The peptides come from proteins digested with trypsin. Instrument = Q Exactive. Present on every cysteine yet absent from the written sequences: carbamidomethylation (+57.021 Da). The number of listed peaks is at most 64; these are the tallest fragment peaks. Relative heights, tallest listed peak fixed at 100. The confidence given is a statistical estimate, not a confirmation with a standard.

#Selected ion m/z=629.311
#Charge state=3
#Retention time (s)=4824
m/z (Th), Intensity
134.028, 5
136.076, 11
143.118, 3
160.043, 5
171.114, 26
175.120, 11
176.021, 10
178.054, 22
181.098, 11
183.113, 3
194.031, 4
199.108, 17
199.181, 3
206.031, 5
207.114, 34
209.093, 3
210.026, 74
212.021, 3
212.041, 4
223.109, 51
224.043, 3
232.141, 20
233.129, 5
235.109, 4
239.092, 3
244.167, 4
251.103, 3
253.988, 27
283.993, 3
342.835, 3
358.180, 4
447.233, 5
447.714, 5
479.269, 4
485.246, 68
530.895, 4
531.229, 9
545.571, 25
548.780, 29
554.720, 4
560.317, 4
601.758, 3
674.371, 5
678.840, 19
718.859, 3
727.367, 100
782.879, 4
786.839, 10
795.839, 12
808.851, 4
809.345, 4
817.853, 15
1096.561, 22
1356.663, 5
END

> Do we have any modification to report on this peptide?
Negative.

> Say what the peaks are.
175.120 is y1+ +R, 447.233 is y4+ +GTN, 560.317 is y5+ +L, 1096.561 is y10+, 548.780 is y10++, 1356.663 is y12+ +PY, 678.840 is y12++, 727.367 is y13++ +P, 235.109 is b2+ +SF, 718.859 is y13-NH3++, 207.114 is a2+, 358.180 is internal-PPY, 136.076 is imm Y

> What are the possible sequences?
SFPTPPYPSTHNLGTNR - near certain

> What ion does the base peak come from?
m/z 727.367 corresponds to y13++, i.e. the last 13 residues (PPYPSTHNLGTNR), charge 2+.

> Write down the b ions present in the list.
b2.

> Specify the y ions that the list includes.
y1, y4, y5, y10, y12 and y13.